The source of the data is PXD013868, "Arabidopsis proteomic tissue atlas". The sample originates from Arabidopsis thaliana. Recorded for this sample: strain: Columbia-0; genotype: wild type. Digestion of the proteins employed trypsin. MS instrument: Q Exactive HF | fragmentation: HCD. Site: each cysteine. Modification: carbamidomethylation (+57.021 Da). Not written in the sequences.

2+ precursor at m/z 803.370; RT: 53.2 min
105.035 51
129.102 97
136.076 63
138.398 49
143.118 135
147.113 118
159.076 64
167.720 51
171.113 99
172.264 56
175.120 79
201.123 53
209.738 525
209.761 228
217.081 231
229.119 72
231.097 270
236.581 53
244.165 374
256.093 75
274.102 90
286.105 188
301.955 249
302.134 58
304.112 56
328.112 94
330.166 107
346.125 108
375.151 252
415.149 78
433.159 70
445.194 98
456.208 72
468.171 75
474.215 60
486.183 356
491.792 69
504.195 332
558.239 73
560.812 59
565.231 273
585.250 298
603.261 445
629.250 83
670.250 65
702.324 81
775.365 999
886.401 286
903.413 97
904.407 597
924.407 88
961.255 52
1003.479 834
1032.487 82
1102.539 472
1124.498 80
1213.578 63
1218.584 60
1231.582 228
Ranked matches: {"ASDTEVVEPICEEK": 0.99}
PTMs: only the fixed ones
Monoisotopic mass: 1604.7240 Da
Explained intensity: 70%
Bonds covered: 9 of 13
Residues the ladder does not order: A1-S2, P9-I10, C11-E13
Ion assignments:
129.102,y1-H2O
147.113,y1
159.076,b2
201.123,int. EV-CO
217.081,int. DT
229.119,int. EV
231.097,int. TE
256.093,b3-H2O
274.102,b3
286.105,int. SDT-H2O
304.112,int. SDT
328.112,int. DTE-H2O
330.166,int. TEV
346.125,int. DTE
375.151,b4
433.159,int. SDTE
445.194,int. DTEV
486.183,b5-H2O
504.195,b5
565.231,y4
585.250,b6-H2O
603.261,b6
702.324,b7
775.365,y6
886.401,y7-H2O
904.407,y7
1003.479,y8
1102.539,y9
1213.578,y10-H2O
1231.582,y10